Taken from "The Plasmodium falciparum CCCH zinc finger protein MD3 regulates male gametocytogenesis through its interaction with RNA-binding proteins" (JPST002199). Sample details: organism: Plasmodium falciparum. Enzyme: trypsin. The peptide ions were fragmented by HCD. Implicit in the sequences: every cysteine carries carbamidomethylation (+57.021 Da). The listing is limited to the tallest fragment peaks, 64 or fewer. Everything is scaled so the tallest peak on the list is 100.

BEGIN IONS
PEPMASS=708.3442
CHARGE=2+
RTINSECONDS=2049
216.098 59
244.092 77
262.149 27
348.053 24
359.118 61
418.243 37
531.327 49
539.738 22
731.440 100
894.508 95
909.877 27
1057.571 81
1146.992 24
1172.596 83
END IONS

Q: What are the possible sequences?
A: NEDYYSILGVSR (99%)

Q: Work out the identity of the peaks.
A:
| m/z | ion |
|---|---|
| 216.098 | a2 |
| 244.092 | b2 |
| 262.149 | y2 |
| 359.118 | b3 |
| 418.243 | y4 |
| 531.327 | y5 |
| 731.440 | y7 |
| 894.508 | y8 |
| 1057.571 | y9 |
| 1172.596 | y10 |

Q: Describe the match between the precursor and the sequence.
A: m/z (calc) = 708.3437; error = +0.7 ppm.